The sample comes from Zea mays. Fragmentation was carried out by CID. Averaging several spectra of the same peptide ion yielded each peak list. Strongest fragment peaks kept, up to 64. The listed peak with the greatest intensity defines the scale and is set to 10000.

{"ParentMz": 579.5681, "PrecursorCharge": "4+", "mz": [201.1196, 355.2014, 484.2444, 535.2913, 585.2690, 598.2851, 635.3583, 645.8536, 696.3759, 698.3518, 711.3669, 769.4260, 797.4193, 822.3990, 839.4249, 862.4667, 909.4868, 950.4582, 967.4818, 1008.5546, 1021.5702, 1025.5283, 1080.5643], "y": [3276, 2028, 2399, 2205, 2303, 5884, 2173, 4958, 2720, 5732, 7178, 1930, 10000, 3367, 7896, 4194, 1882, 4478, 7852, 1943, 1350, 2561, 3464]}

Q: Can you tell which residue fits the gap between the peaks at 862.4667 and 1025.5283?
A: The gap is 163.0616, which matches tyrosine (Y), residue mass 163.0633.

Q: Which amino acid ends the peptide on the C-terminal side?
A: It is lysine (K).

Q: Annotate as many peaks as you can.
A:
m/z 355.2014: y3 +HAK
m/z 484.2444: y4 +E
m/z 598.2851: y5 +N
m/z 711.3669: y6 +L
m/z 839.4249: y7 +Q
m/z 967.4818: y8 +Q
m/z 1080.5643: y9 +L
m/z 645.8536: y11²⁺ +PL
m/z 696.3759: y19³⁺
m/z 862.4667: b9
m/z 1025.5283: b10 +Y
m/z 822.3990: y7-NH3
m/z 950.4582: y8-NH3
m/z 201.1196: a2

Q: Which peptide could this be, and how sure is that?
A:
1) DLVLGHGGLYPLLQQLNEHAK (prob. 0.99)

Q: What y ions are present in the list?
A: y3, y4, y5, y6, y7, y8, y9, y11 and y19.

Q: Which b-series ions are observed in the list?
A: b9 and b10.

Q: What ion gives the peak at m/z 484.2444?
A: It is y4 at m/z 484.2444: the last 4 residues (EHAK), charge 1+.